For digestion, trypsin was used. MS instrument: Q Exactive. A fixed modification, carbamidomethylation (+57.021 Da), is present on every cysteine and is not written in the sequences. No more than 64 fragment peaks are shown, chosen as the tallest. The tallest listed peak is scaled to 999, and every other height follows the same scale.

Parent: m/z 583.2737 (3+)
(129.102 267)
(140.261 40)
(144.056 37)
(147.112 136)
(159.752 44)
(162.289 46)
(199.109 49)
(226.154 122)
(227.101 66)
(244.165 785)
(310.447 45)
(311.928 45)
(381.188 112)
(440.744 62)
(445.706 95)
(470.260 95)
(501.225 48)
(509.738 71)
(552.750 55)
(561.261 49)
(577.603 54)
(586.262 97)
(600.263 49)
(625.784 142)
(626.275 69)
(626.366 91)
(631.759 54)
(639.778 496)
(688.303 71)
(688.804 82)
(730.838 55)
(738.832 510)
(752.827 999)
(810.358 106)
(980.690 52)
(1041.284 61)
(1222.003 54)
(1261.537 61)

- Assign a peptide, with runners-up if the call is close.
  * FGERRDEQMEPEPK [99%]

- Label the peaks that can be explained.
  129.10 y1-18
147.11 y1
199.11 int(EP-28)
226.15 y2-18
227.10 int(EP)
244.17 y2
381.19 b6^2
445.71 b7^2
470.26 y4
501.23 b8-17^2
509.74 b8^2
577.60 parent-17^3
639.78 b10^2
688.30 b11^2
688.80 b11^2 M+1
752.83 b12^2

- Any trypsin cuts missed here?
  2 found, after R4 and R5.

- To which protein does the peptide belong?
  Pentatricopeptide repeat-containing protein 1, mitochondrial (PTCD1, O75127, Homo sapiens), residues 114 to 127.

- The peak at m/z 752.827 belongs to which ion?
  The peak at m/z 752.827 is assigned to b12^2, which represents the first 12 residues (FGERRDEQMEPE), charge 2+.

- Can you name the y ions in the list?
  y1, y2 and y4.